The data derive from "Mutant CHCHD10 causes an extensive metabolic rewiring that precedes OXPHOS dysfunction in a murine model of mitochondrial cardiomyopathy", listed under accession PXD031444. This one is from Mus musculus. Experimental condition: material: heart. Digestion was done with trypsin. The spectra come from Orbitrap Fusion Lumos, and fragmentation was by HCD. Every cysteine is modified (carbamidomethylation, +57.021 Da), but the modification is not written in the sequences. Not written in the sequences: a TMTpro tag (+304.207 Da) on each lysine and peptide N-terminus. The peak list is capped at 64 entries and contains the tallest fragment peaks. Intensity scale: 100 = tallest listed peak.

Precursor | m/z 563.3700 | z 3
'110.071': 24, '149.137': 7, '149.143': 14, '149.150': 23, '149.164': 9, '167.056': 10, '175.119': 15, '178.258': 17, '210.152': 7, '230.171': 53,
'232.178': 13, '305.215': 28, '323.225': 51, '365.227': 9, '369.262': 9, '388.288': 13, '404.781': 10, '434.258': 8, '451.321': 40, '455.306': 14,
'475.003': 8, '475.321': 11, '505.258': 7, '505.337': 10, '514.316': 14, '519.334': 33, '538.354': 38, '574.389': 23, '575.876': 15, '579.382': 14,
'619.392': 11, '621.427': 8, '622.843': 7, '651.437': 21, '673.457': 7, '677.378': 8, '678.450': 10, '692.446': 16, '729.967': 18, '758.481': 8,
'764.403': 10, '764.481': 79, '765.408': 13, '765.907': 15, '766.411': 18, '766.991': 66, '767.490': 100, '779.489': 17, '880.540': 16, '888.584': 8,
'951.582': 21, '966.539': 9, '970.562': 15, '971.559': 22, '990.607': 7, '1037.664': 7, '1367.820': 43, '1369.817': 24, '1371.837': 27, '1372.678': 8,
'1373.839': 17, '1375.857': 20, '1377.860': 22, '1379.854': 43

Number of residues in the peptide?
The peptide is 7 residues long.

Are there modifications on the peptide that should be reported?
No, none.

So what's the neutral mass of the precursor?
Evaluating 3 × (m/z − 1.00728) gives 1687.088 Da.

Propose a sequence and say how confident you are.
KATQISK
How sure: very high, 99%

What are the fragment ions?
y1 = 451.321, y2 = 538.354, y3 = 651.437, y4 = 779.489, y5 = 880.540, y6 = 951.582, b1^2 = 369.262, b2^2 = 404.781, b3^2 = 455.306, b4 = 1037.664, b4^2 = 519.334, b5^2 = 575.876, b6^2 = 619.392, intact tag = 305.215

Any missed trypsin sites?
The sequence shows 1: after K1.